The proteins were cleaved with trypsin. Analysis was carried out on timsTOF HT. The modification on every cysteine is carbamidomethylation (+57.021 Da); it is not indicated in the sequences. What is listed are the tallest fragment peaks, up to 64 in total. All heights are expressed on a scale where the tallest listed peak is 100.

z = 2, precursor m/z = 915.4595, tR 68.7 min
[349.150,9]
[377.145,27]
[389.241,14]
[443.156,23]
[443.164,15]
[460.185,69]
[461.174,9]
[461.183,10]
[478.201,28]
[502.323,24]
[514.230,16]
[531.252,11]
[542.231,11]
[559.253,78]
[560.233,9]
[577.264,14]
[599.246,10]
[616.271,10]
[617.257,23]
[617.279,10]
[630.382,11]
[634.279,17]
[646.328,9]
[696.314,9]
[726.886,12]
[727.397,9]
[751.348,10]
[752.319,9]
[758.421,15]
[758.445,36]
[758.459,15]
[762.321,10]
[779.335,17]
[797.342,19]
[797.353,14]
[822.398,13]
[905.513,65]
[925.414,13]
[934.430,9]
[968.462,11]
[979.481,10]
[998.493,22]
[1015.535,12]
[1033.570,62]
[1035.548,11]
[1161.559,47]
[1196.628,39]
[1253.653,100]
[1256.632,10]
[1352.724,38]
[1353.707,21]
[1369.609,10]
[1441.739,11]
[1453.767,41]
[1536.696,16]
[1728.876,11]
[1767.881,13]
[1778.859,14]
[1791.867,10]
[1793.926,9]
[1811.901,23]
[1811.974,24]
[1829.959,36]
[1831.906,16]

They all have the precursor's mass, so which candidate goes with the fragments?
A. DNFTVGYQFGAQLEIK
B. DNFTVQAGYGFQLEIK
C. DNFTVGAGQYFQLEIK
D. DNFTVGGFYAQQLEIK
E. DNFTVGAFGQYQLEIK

Select A (DNFTVGYQFGAQLEIK).

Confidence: 99%
Matched peaks: y_3 = 389.241, y_4 = 502.323, y_5 = 630.382, y_7 = 758.445, y_8 = 905.513, y_9 = 1033.570, y_10 = 1196.628, y_11 = 1253.653, y_12 = 1352.724, y_13 = 1453.767, y_13++ = 727.397, b_3 = 377.145, b_4 = 478.201, b_5 = 577.264, b_6 = 634.279, b_7 = 797.342, b_8 = 925.414, b_4-H2O = 460.185, b_4-NH3 = 461.174, b_5-H2O = 559.253, b_5-NH3 = 560.233, b_6-H2O = 616.271, b_6-NH3 = 617.257, b_7-H2O = 779.335, a_3 = 349.150